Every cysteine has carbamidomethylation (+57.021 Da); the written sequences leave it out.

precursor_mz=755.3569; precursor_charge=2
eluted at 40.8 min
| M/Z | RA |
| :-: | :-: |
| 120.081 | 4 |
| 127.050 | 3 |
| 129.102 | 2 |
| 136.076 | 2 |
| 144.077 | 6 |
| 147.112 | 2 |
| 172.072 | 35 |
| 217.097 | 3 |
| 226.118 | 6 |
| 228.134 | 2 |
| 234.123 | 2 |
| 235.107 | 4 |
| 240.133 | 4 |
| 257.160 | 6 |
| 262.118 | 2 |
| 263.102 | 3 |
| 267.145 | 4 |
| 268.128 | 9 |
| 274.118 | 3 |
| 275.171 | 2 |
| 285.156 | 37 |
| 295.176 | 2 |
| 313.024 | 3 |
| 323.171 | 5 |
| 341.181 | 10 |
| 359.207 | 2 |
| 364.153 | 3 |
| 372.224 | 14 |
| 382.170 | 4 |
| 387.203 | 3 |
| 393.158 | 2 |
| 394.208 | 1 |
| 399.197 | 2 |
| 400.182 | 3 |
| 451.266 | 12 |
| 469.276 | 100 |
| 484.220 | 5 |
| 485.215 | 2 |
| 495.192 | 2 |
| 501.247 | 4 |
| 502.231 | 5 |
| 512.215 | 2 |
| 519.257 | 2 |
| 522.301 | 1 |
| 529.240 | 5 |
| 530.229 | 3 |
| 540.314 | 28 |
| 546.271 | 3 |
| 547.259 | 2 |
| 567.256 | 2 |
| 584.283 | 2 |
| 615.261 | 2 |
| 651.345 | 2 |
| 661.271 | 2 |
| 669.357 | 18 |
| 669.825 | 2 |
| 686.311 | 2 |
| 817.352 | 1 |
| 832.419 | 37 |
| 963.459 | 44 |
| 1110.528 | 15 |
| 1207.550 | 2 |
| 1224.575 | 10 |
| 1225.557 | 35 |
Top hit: NGLN[+0.9840]FMYEAPPGAK
Confidence in the match: 0.99
Competing matches: none found
Chemical formula: C68H100N16O21S
Share of listed intensity explained: 81%
Backbone bonds with an ion: 11 of 13
Protein match: Corepressor interacting with RBPJ 1 (CIR1, Q86X95)
Protein's organism: Homo sapiens
Neutral mass: 1508.699 Da
Stretches of unproven order: N1-G2, G12-A13
Fragment annotation:
* 120.081 = imm. F
* 129.102 = y1-H2O
* 136.076 = imm. Y
* 144.077 = a2
* 147.112 = y1
* 172.072 = b2
* 226.118 = int(PGA)
* 235.107 = int(N[+0.9840]F-CO)
* 257.160 = a3
* 263.102 = int(N[+0.9840]F)
* 267.145 = b3-H2O
* 268.128 = b3-NH3
* 275.171 = y3
* 285.156 = b3
* 323.171 = int(APPG)
* 372.224 = y4
* 382.170 = b4-H2O
* 400.182 = b4
* 469.276 = y5
* 495.192 = int(MYEA)
* 529.240 = b5-H2O
* 530.229 = b5-NH3
* 540.314 = y6
* 651.345 = y7-H2O
* 661.271 = b6-NH3
* 669.357 = y7
* 669.825 = y12++
* 832.419 = y8
* 963.459 = y9
* 1110.528 = y10
* 1207.550 = y11-H2O
* 1225.557 = y11

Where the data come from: Sample species: Homo sapiens. Peptides were generated by digestion with trypsin. Fragmentation used: HCD.